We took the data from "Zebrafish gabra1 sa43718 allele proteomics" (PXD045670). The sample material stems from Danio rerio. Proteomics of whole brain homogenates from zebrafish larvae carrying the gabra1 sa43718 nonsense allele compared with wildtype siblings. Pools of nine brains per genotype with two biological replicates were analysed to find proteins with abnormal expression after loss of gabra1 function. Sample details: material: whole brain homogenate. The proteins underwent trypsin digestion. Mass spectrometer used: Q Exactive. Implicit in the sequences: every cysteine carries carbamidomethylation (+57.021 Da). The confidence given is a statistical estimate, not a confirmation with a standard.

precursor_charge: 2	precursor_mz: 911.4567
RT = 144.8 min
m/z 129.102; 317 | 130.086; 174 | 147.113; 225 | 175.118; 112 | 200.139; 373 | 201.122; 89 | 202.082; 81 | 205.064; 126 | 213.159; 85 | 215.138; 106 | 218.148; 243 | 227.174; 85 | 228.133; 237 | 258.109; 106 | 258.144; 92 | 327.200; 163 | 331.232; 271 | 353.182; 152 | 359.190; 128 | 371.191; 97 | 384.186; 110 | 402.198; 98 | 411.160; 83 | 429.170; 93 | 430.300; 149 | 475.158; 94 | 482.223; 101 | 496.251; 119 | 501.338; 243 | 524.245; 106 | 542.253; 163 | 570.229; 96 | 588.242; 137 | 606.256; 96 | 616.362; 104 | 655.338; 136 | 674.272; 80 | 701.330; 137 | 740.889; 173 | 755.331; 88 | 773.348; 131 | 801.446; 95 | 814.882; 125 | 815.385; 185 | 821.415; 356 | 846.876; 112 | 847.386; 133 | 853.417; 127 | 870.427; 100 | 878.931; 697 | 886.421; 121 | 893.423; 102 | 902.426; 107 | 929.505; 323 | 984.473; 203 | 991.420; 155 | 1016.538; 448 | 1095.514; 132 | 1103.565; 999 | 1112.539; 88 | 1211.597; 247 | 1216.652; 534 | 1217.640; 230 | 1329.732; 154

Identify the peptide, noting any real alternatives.
GM[+15.9949]SGGSLLSSGANADAVIAK, 99%

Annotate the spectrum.
129.102 y1-H2O, 130.086 y1-NH3, 147.113 y1, 200.139 y2-H2O, 201.122 y2-NH3, 202.082 internal SGG, 205.064 b2, 213.159 internal VI, 218.148 y2, 227.174 internal LL, 258.109 internal ADA, 258.144 internal GSL, 331.232 y3, 429.170 b6-CH4SO, 430.300 y4, 475.158 b6-H2O, 501.338 y5, 542.253 b7-CH4SO, 588.242 b7-H2O, 606.256 b7, 616.362 y6, 655.338 b8-CH4SO, 701.330 b8-H2O, 801.446 y8, 886.421 b11-CH4SO, 929.505 y10, 1016.538 y11, 1103.565 y12, 1216.652 y13, 1329.732 y14

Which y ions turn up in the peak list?
y1, y2, y3, y4, y5, y6, y8, y10, y11, y12, y13 and y14.

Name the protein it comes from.
A kinase (PRKA) anchor protein 8-like (akap8l, A0A0H2UKW6), residues 57 to 76.